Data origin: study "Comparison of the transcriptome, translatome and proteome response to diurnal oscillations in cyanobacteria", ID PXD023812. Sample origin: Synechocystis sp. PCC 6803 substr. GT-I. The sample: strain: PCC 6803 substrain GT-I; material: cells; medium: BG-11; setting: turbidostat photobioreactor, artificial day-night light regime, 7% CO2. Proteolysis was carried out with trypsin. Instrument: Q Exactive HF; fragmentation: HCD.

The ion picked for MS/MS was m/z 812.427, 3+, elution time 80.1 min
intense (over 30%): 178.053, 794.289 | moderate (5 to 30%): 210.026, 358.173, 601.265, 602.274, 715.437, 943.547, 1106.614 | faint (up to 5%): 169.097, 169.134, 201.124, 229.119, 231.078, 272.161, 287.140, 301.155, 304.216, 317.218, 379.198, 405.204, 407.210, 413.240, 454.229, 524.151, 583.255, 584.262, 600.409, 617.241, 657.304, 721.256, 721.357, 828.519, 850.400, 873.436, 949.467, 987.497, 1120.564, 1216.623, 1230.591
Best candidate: LMTDLGLEEIDVYDIDGLLGLK (90%)
Monoisotopic mass: 2434.2553 Da; Protein match: Polyphosphate kinase (ppk, Q55898); Residues: 295-316; Organism: Synechocystis sp.; Measured neutral mass: 2434.259 Da; Order not fixed by the main ion series: L1-E8, E9-D11, G17-L19, G20-K22
Annotation: 317.218 = y3 | 600.409 = y6 | 715.437 = y7 | 828.519 = y8 | 873.436 = b8 | 943.547 = y9 | 1106.614 = y10 | 1230.591 = b11